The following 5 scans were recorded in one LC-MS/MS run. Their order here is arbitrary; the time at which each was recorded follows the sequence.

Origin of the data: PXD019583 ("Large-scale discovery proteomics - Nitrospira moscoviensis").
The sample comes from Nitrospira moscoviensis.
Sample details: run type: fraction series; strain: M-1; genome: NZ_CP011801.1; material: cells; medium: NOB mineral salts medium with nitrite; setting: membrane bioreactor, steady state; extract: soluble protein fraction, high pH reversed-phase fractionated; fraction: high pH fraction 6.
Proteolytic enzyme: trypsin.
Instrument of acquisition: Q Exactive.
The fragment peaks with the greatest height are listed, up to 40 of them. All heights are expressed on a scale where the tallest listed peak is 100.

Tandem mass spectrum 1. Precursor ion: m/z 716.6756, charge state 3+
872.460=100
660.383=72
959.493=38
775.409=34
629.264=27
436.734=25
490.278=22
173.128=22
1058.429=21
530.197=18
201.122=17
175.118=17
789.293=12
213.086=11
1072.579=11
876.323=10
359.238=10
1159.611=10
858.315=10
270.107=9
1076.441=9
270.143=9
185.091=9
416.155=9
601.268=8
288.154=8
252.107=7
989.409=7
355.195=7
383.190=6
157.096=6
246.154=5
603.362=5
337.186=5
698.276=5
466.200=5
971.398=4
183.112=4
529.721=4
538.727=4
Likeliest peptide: YDHNVC(cam)SLSLSPDGLMLAR (prob. 0.99)
Assigned peaks: {"872.460": "y8", "660.383": "y6", "959.493": "y9", "775.409": "y7", "629.264": "b5", "436.734": "y8++", "490.278": "y4", "173.128": "int SL-CO", "1058.429": "b9-H2O", "530.197": "b4", "201.122": "int SL", "175.118": "y1", "789.293": "b6", "213.086": "int PD", "1072.579": "y10", "876.323": "b7", "359.238": "y3", "1159.611": "y11", "858.315": "b7-H2O", "270.107": "int PDG", "1076.441": "b9", "270.143": "int SLS-H2O", "185.091": "int SP", "416.155": "b3", "601.268": "a5", "288.154": "int SLS", "252.107": "int HN", "989.409": "b8", "383.190": "int PDGL", "157.096": "int SP-CO", "246.154": "y2", "603.362": "y5", "466.200": "int DHNV", "971.398": "b8-H2O", "183.112": "int SL-H2O", "529.721": "b9-H2O++", "538.727": "b9++"}
Eluted at 76.4 min

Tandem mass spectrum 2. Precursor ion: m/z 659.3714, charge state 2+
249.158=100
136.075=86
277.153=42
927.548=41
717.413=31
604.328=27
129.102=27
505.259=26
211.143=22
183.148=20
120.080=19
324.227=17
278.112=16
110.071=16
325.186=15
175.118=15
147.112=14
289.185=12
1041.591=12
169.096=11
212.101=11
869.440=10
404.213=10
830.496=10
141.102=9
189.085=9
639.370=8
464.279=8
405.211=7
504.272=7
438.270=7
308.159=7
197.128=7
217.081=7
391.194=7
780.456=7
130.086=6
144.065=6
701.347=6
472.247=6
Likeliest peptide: LYNPLLVTDAAK (prob. 0.99)
Assigned peaks: {"249.158": "a2", "136.075": "Imm-Y", "277.153": "b2", "927.548": "y9", "717.413": "y7", "604.328": "y6", "129.102": "y1-H2O", "505.259": "y5", "211.143": "int PL", "183.148": "int PL-CO", "324.227": "int PLL", "278.112": "int YN", "325.186": "int NPL", "147.112": "y1", "289.185": "y3", "1041.591": "y10", "212.101": "int NP", "404.213": "y4", "830.496": "y8", "189.085": "int TD-CO", "639.370": "int PLLVTD", "464.279": "y9++", "438.270": "int NPLL", "217.081": "int TD", "391.194": "b3", "130.086": "y1-NH3"}
Eluted at 63.5 min

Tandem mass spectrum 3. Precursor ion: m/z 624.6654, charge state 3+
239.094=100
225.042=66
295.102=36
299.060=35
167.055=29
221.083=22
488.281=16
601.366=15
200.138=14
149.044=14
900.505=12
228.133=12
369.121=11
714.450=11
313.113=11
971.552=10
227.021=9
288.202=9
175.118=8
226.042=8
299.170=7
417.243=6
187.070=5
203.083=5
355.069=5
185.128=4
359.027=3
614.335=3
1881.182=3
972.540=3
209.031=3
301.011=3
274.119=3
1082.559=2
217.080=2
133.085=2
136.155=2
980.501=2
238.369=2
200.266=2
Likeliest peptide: NLAMALASEAGELLAELR (prob. 0.99)
Assigned peaks: {"488.281": "y4", "601.366": "y5", "200.138": "a2", "900.505": "y8", "228.133": "b2", "714.450": "y6", "971.552": "y9", "288.202": "y2", "175.118": "y1", "299.170": "b3", "417.243": "y3", "614.335": "b6", "274.119": "int AMA"}
Eluted at 107.0 min

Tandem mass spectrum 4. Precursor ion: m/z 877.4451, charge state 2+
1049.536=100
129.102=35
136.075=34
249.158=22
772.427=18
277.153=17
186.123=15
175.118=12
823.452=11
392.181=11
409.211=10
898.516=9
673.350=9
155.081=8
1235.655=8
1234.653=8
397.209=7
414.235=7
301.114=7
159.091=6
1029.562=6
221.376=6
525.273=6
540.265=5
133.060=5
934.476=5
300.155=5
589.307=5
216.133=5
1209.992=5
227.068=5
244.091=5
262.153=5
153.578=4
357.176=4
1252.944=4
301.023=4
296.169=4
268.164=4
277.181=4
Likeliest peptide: YLDQGKPEGLIMFSR (prob. 0.99)
Assigned peaks: {"1049.536": "y9", "136.075": "Imm-Y", "249.158": "a2", "277.153": "b2", "186.123": "int GK", "175.118": "y1", "823.452": "y7", "392.181": "b3", "409.211": "y3", "673.350": "b12++", "1235.655": "y11 M+1", "1234.653": "y11", "301.114": "int DQG", "525.273": "y9++", "540.265": "y4", "934.476": "y8-H2O", "300.155": "int EGL", "244.091": "int DQ", "262.153": "y2", "357.176": "int LDQ"}
Eluted at 65.5 min

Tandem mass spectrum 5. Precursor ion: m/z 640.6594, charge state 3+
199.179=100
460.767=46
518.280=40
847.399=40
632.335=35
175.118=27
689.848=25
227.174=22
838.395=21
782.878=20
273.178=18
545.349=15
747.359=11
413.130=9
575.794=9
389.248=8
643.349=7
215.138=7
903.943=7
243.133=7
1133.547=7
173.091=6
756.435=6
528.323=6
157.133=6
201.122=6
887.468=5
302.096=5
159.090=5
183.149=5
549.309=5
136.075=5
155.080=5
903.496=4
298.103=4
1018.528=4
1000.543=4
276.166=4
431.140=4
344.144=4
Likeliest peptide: LIEADDLDDFLDRLTR (prob. 0.99)
Assigned peaks: {"199.179": "a2", "460.767": "y7++", "518.280": "y8++", "847.399": "y14++", "632.335": "y10++", "175.118": "y1", "689.848": "y11++", "227.174": "b2", "838.395": "y14-H2O++", "782.878": "y13++", "273.178": "y4++", "545.349": "y4", "747.359": "y12++", "575.794": "y9++", "389.248": "y3", "643.349": "y5-NH3", "215.138": "int LT", "903.943": "y15++", "243.133": "int IE", "1133.547": "y9-NH3", "756.435": "y6-NH3", "528.323": "y4-NH3", "302.096": "int ADD", "903.496": "y7-NH3", "1018.528": "y8-NH3", "276.166": "y2", "431.140": "int EADD", "344.144": "int DDL"}
Eluted at 100.8 min